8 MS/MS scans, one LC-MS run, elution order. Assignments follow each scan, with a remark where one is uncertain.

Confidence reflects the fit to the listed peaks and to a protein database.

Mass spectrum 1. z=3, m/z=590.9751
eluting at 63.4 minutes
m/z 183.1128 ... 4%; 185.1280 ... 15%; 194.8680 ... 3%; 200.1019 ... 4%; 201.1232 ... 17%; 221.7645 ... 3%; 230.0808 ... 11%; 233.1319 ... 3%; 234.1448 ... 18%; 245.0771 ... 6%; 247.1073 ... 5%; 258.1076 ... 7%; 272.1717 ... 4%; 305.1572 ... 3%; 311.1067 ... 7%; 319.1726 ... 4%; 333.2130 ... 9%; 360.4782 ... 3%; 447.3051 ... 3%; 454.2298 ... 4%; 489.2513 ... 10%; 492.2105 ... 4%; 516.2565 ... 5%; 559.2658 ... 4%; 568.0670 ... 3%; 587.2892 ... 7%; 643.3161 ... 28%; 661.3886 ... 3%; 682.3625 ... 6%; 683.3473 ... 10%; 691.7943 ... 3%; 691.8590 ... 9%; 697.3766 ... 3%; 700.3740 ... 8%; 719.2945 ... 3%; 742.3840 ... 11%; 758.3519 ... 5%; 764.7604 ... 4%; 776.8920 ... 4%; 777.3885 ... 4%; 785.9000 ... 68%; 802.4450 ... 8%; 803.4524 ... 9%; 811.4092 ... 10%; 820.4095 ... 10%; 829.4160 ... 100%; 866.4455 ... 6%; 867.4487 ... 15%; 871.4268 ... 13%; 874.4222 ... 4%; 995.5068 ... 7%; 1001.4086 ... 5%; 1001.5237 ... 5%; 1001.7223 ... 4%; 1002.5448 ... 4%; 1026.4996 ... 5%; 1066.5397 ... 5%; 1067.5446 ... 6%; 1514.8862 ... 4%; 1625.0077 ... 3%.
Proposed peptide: ISSTSIREEAAQSHVR - high
Annotation: y15²⁺ = 829.4160, y14²⁺ = 785.9000, b2 = 201.1232, y13²⁺ = 742.3840, y15-H2O²⁺ = 820.4095, y12-NH3²⁺ = 683.3473, y12²⁺ = 691.8590, y9 = 1026.4996, y14-NH3²⁺ = 777.3885, y14-H2O²⁺ = 776.8920, b2-H2O = 183.1128, internal AQ = 200.1019, y6 = 697.3766, y5-NH3²⁺ = 305.1572

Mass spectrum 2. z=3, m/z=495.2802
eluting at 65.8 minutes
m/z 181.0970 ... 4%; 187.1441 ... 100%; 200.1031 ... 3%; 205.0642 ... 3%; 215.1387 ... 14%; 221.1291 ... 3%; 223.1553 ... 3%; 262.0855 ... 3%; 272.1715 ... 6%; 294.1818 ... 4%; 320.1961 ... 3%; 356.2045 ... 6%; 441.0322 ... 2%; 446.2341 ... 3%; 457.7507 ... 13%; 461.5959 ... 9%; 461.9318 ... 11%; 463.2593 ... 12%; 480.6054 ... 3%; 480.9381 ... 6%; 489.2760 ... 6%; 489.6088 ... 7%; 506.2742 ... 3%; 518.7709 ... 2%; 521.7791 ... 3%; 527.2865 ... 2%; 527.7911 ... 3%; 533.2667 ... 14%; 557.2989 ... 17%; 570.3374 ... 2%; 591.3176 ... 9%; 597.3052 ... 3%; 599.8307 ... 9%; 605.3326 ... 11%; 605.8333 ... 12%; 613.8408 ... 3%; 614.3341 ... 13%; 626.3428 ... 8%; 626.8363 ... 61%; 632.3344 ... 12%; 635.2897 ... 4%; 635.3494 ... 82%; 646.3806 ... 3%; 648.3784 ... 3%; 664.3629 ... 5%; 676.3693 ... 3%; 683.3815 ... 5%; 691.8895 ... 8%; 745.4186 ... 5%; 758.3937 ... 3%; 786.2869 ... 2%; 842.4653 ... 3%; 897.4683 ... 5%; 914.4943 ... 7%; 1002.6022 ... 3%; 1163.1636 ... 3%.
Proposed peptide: TIAQRPFGGAGRPR - high
Annotation: a2 = 187.1441, y12²⁺ = 635.3494, y12-NH3²⁺ = 626.8363, b2 = 215.1387, y9²⁺ = 457.7507, y13³⁺ iso1 = 461.9318, y11²⁺ = 599.8307, y11-NH3²⁺ = 591.3176, y13³⁺ = 461.5959, y13²⁺ = 691.8895, y9 = 914.4943, parent-NH3³⁺ = 489.6088, internal AQR = 356.2045, parent-H2O³⁺ = 489.2760, y2 = 272.1715, y13-NH3²⁺ = 683.3815, y9-NH3 = 897.4683, internal AQ = 200.1031, y10-NH3²⁺ iso1 = 527.7911, b5 = 570.3374, y10-NH3²⁺ = 527.2865

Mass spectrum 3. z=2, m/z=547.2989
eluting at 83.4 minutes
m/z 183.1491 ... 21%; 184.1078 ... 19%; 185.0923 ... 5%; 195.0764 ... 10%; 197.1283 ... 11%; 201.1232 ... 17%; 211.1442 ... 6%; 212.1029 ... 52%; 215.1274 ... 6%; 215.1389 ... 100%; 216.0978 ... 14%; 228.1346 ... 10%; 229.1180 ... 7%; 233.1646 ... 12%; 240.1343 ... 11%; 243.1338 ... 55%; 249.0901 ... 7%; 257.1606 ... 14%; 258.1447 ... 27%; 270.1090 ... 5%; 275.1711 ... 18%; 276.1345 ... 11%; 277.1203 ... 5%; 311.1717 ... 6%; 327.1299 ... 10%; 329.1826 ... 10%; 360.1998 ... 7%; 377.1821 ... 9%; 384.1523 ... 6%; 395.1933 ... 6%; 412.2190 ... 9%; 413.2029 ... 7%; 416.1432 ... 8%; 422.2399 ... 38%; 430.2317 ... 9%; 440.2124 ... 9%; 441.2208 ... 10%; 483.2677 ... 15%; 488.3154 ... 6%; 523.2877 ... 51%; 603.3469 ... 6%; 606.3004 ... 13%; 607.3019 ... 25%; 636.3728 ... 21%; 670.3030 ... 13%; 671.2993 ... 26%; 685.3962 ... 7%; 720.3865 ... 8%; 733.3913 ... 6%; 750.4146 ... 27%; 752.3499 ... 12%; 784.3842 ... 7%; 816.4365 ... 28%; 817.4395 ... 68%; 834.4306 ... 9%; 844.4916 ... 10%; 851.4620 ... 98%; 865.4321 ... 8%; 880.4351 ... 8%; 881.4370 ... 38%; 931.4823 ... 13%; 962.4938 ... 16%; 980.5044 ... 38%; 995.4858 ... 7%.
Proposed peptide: LETNLTFQK - very high
Annotation: a2 = 215.1389, y7 = 851.4620, b2 = 243.1338, y4 = 523.2877, y8 = 980.5044, y3 = 422.2399, y6 = 750.4146, y2-NH3 = 258.1447, y5 = 636.3728, y2 = 275.1711, y8-H2O = 962.4938, internal TN = 216.0978, y2-H2O = 257.1606, internal FQ = 276.1345, internal TNL = 329.1826, internal NL = 228.1346, b4-H2O = 440.2124, internal TNLT = 430.2317, internal TFQ = 377.1821, y7-NH3 = 834.4306, y6-NH3 = 733.3913, internal TNL-H2O = 311.1717

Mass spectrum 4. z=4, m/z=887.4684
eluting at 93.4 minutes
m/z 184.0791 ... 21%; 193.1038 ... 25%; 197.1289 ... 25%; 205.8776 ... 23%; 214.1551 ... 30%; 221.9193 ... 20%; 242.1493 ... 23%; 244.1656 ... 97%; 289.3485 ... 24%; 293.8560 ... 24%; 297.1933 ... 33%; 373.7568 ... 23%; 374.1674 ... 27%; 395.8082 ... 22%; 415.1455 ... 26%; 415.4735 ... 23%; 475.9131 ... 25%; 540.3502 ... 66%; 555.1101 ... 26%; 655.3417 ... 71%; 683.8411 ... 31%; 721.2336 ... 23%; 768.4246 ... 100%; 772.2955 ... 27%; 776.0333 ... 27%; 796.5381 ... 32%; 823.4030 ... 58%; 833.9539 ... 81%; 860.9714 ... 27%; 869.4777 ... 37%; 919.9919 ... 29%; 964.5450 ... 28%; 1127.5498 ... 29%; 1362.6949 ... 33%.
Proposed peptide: APISSQAIPVATNGAQTTTAPDSDVEEVKKPAKPK - high
Annotation: b8 = 768.4246, y2 = 244.1656, y15²⁺ = 833.9539, b7 = 655.3417, y5 = 540.3502, y16²⁺ = 869.4777, internal KPA = 297.1933, y7 = 796.5381, y17²⁺ = 919.9919, b10 = 964.5450, internal SSQA = 374.1674, internal PDSD = 415.1455, internal PV = 197.1289

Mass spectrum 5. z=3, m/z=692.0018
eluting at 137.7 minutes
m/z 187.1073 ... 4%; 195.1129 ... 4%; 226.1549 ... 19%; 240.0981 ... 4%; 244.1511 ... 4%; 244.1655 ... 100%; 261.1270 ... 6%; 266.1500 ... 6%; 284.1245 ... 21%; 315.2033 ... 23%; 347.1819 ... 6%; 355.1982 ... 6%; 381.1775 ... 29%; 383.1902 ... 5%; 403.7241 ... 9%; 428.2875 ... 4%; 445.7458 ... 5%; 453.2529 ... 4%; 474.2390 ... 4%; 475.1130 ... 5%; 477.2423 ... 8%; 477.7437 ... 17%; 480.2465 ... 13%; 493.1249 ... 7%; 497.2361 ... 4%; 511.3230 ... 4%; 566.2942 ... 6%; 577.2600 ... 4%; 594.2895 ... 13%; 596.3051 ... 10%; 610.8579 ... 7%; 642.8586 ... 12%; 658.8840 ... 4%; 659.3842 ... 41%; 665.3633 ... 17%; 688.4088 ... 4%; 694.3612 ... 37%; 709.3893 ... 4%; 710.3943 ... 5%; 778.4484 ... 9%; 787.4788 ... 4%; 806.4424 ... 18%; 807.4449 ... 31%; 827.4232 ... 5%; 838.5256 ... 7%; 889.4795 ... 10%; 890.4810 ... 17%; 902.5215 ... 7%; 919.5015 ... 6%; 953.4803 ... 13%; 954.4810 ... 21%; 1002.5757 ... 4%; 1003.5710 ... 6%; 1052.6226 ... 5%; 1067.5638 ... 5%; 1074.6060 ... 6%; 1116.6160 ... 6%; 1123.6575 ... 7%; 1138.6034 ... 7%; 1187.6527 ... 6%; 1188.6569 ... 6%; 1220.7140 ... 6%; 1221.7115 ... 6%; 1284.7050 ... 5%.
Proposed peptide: EQYPETM(+15.99)FLAEAFTRPK - low
Annotation: y2 = 244.1655, y2-H2O = 226.1549, y8 = 919.5015, y14²⁺ = 827.4232, b2-H2O = 240.0981

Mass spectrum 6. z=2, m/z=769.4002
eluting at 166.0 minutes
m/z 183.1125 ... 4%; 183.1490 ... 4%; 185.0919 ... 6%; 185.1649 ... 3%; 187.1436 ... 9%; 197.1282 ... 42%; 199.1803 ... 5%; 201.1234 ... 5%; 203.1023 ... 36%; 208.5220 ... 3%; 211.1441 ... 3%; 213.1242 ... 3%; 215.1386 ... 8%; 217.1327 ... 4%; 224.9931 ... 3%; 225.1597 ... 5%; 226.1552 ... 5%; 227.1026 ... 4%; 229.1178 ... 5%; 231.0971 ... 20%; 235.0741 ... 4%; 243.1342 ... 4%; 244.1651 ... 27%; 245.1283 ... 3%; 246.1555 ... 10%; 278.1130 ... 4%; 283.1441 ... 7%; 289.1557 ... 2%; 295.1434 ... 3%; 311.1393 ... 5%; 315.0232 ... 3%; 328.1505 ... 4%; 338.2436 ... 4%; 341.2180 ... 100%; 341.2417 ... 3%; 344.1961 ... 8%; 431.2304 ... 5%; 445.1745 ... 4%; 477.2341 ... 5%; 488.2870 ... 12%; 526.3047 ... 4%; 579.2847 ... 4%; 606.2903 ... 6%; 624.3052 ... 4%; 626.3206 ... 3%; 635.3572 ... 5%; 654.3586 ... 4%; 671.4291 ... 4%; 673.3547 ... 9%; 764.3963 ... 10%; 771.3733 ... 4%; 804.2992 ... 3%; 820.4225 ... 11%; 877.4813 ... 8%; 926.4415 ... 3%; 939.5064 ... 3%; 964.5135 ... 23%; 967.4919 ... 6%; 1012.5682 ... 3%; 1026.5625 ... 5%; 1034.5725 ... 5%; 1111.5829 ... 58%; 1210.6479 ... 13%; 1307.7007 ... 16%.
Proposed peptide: TEPVFSLEFFPPK - very high
Annotation: y3 = 341.2180, y9 = 1111.5829, internal PV = 197.1282, a2 = 203.1023, y2 = 244.1651, y8 = 964.5135, b2 = 231.0971, y11 = 1307.7007, y10 = 1210.6479, y4 = 488.2870, y6 = 764.3963, internal PVFSLE = 673.3547, y7 = 877.4813, internal PVF = 344.1961, internal LE-CO = 215.1386, internal SL = 201.1234, internal PVFS = 431.2304, y2-H2O = 226.1552, internal FSLE = 477.2341, y5 = 635.3572, internal SL-H2O = 183.1125, internal LE = 243.1342, y11²⁺ = 654.3586, b3 = 328.1505, internal FP-CO = 217.1327, internal EP = 227.1026, internal FP = 245.1283, internal FF = 295.1434

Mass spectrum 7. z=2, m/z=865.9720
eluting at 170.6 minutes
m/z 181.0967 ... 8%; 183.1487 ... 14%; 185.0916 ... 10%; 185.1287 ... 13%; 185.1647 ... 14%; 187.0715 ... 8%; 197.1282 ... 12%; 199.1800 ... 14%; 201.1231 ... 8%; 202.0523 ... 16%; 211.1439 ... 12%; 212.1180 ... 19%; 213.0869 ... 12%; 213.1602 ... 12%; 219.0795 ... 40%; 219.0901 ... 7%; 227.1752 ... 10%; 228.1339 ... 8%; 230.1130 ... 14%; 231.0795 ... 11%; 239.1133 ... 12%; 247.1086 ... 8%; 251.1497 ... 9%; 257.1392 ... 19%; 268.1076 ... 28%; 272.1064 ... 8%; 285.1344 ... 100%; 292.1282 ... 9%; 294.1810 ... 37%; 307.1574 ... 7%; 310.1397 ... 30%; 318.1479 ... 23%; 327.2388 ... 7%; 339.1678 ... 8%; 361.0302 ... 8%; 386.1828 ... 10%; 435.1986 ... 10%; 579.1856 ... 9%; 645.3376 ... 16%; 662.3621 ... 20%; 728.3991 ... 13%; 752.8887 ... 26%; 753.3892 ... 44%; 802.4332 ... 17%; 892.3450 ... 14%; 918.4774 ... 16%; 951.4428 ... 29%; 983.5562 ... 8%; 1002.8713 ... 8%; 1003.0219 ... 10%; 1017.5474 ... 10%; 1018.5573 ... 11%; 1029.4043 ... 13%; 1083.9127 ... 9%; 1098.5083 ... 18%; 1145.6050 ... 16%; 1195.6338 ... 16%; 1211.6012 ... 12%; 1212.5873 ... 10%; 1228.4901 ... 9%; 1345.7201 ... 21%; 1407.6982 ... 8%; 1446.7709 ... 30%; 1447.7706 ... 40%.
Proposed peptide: LLPPDPDGSTIAFIFK - high
Annotation: y14²⁺ iso1 = 753.3892, y2 = 294.1810, y14²⁺ = 752.8887, y11 = 1195.6338, a2 = 199.1800, b2 = 227.1752, y9 = 983.5562

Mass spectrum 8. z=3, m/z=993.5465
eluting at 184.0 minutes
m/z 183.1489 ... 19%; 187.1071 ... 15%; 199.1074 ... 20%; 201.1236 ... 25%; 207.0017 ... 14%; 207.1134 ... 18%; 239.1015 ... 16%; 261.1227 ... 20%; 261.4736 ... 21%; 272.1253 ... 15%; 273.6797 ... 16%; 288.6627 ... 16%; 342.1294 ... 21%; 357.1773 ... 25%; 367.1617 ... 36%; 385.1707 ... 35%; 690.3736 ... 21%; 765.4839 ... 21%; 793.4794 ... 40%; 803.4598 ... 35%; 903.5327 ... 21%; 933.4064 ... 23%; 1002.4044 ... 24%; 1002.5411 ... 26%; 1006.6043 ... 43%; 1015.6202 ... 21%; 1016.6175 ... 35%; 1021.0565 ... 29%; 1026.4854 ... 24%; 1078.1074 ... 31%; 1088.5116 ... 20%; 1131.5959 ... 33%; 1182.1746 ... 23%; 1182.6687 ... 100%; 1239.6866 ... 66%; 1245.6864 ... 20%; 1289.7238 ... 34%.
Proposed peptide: VDTSVNPLLSPREEVNNVLVILVTSDR - low
Annotation: y7 = 803.4598, b4-H2O = 385.1707, y21²⁺ = 1182.1746, y9 = 1015.6202, y6 = 690.3736, a2 = 187.1071

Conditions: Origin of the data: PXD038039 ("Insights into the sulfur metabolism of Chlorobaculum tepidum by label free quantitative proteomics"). The sample originates from Chlorobaculum tepidum TLS. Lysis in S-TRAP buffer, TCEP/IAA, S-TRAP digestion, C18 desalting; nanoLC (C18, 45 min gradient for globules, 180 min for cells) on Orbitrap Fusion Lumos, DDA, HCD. Sample details: material: whole cell lysate; time: 40 hours post incubation. The peptides result from digestion with trypsin. The data were collected using HCD fragmentation.